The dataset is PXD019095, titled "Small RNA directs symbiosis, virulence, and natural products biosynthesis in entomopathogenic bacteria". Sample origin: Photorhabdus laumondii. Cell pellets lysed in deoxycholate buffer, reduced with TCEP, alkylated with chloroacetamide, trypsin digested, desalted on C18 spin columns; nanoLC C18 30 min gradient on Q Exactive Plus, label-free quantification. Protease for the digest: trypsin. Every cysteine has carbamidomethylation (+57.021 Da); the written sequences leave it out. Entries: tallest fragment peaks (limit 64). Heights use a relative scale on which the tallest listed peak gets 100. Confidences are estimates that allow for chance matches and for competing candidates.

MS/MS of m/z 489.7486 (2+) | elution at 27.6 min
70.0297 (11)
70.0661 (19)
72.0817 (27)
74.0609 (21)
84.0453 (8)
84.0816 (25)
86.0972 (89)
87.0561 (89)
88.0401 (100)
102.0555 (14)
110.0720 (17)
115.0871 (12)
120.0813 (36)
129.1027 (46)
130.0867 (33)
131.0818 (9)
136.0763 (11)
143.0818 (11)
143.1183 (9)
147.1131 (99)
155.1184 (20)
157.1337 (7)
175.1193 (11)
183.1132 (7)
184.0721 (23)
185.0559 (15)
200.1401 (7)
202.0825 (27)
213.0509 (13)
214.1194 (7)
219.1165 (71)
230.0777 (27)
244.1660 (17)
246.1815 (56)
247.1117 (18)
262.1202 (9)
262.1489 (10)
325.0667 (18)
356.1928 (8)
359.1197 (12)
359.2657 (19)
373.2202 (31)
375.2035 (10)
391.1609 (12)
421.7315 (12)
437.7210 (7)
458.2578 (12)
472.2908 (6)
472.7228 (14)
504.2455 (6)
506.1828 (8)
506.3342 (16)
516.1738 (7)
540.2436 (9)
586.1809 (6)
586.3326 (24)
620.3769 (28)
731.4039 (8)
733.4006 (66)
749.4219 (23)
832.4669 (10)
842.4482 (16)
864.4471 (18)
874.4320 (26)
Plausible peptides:
* NDENFLVK [99%]
Intensity explained: 59%; Cleavages seen: 7 of 7; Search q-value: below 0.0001; Protein match: DUF945 family protein (GPY51_03915, A0A6L9JGS7); Protein's organism: Photorhabdus laumondii
Annotated peaks: 88.0401 is imm D, 147.1131 is y1, 86.0972 is imm L/I, 87.0561 is a1, 246.1815 is y2, 129.1027 is y1-18, 120.0813 is imm F, 130.0867 is y1-17, 620.3769 is y5, 230.0777 is b2, 202.0825 is a2, 72.0817 is imm V, 84.0816 is imm K-17, 749.4219 is y6, 359.2657 is y3, 864.4471 is y7, 506.3342 is y4, 102.0555 is imm E, 213.0509 is b2-17, 391.1609 is internal ENF, 359.1197 is b3, 375.2035 is internal NFL, 262.1202 is internal NF, 506.1828 is internal DENF, 731.4039 is y6-18, 84.0453 is imm E-18, 504.2455 is internal ENFL
Likely interfering peptide: M[Oxidation]VFNVPTR (2+, m/z 490.26): 175.1193 is y1, 247.1117 is b2, 373.2202 is y3, 472.2908 is y4, 586.3326 is y5, 733.4006 is y6, 832.4669 is y7